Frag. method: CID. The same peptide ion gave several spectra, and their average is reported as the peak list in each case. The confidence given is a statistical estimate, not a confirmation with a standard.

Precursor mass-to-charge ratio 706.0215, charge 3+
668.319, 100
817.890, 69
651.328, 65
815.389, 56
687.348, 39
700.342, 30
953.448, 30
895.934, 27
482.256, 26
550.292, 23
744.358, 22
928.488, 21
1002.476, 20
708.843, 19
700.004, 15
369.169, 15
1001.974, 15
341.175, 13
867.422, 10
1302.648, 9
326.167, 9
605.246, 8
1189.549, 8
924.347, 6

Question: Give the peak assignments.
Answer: y4 550.292; y5 +H 687.348; y7 +LQ 928.488; y10(2+) +PFE 651.328; y11(2+) +D 708.843; y12(2+) +A 744.358; y13(2+) +F 817.890; y14(2+) +V 867.422; y15(2+) +G 895.934; y16(2+) +D 953.448; y17(2+) +P 1001.974; y17(3+) 668.319; b3 +LPD 326.167; b5 +GV 482.256; b8 +FAD 815.389; precursor-H2O(3+) 700.004; internal-PDGV 369.169; precursor-H2O(3+)+i 700.342; y17(2+)+i 1002.476

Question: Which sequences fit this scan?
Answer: LPDGVFADPFELQHFVER
Assignment confidence: firm